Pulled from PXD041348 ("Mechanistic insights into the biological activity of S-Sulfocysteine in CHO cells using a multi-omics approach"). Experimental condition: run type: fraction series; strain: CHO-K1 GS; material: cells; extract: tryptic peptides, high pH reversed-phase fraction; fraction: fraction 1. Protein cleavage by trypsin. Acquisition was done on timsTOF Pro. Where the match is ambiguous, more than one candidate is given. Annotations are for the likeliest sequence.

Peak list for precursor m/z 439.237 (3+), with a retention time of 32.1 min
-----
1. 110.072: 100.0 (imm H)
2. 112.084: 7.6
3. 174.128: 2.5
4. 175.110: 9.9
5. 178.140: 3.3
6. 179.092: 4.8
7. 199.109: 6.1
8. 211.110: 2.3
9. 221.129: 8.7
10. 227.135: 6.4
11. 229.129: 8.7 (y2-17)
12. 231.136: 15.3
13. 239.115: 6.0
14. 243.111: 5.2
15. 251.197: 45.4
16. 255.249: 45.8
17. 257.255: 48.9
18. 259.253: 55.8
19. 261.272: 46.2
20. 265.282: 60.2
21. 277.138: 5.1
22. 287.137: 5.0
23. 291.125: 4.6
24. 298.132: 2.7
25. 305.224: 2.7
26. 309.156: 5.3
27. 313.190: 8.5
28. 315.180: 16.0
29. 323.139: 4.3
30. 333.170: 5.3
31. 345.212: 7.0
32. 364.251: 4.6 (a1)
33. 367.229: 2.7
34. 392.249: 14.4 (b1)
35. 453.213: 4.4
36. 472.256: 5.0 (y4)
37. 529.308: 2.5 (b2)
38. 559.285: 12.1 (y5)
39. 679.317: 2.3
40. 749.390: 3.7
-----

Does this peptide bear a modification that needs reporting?
Yes, it is modified: a TMTpro tag on the N-terminus.

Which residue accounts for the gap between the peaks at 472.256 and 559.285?
That is a gap of 87.029, so it matches serine (S) (residue mass 87.032).

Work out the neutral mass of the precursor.
Subtract 1.00728 from the m/z and multiply the result by 3: 1314.689 Da.

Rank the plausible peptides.
[TMTpro]-SHLDSPEAR
Probability correct: 0.95

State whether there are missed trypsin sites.
Missed cleavages: none.

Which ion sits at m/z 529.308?
m/z 529.308: b2, the first 2 residues (SH), charge 1+.

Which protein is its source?
RNA-binding protein 42 (I79_012803, G3HPT2), residues 473 to 481; the same sequence is also encoded elsewhere (other genes: 4).

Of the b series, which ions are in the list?
b1 and b2.